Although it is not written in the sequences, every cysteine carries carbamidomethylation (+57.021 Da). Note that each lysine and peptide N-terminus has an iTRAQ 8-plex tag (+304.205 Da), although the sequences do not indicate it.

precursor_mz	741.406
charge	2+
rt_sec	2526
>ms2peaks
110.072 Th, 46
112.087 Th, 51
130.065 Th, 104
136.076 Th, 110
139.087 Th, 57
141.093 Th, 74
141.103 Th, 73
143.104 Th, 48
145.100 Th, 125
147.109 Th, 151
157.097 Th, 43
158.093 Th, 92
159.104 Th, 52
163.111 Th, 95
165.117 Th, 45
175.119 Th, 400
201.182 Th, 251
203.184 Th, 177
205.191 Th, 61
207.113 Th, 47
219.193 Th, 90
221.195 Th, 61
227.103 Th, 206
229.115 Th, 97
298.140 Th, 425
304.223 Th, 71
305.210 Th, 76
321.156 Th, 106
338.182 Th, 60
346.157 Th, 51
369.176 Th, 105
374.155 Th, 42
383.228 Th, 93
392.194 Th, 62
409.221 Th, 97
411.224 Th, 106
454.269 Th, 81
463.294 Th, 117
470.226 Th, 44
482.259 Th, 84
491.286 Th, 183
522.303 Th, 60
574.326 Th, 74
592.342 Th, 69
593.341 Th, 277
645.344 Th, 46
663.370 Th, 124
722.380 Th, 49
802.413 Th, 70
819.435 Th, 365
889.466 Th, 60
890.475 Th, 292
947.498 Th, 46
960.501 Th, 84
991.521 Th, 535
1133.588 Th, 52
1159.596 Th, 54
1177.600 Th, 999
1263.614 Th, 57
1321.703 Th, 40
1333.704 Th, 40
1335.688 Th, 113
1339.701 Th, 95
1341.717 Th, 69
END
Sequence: WTAPEAIAYR - 0.99
Elemental formula: C62[13C]7H104N17[15N]O18 | Calculated monoisotopic mass: 1480.7981 Da | Bond coverage: 9 of 9 | Residues whose order the peaks leave open: none
Annotation: y9 991.521 | int(APE) 298.140 | y1 175.119 | y7 819.435 | y8 890.475 | y5 593.341 | int(PE) 227.103 | b1 491.286 | b3 663.370 | a1 463.294 | immonium Y 136.076 | y2-NH3 321.156 | int(PEAI) 411.224 | int(APEA) 369.176 | y3 409.221 | y1-NH3 158.093 | int(PEAIA) 482.259 | b6 960.501 | intact tag 305.210 | b2-H2O 574.326 | y7-NH3 802.413 | b2 592.342 | y3-NH3 392.194 | y2 338.182 | y4 522.303 | b5 889.466 | immonium R-NH3 112.087 | y6 722.380

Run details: Sample species: Capra hircus. Experimental condition: strain: Anhui white goat; material: ovary; itraq mix: prepubertal and pubertal ovaries. Proteins were proteolysed with trypsin. Mass spectrometer: Q Exactive HF.